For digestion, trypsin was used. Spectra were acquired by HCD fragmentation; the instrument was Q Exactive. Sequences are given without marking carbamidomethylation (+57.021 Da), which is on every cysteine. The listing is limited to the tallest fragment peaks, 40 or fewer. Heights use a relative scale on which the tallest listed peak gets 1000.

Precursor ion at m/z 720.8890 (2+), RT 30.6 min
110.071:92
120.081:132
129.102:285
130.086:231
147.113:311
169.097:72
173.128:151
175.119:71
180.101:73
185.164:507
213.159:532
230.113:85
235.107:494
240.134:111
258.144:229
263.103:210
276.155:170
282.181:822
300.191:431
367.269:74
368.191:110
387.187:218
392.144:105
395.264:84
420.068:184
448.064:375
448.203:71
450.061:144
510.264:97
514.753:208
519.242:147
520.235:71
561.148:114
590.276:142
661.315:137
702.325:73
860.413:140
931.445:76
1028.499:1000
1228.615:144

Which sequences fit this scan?
IVSIPAAQAAAGEDK
Probability: 90%
Alternatives: IVSIPAAQAAAGDEK [5%]
Two adjacent residues could be the other way round.

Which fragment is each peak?
129.102 [y1-H2O]; 130.086 [y1-NH3]; 147.113 [y1]; 169.097 [int PA]; 185.164 [a2]; 213.159 [b2]; 240.134 [int PAA]; 282.181 [b3-H2O]; 300.191 [b3]; 368.191 [int PAAQ]; 395.264 [b4-H2O]; 448.203 [y4]; 510.264 [int PAAQAA]; 514.753 [y11++]; 519.242 [y5]; 590.276 [y6]; 661.315 [y7]; 860.413 [y9]; 931.445 [y10]; 1028.499 [y11]; 1228.615 [y13]

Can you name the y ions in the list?
y1, y4, y5, y6, y7, y9, y10, y11 and y13.

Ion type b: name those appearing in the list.
b2 and b3.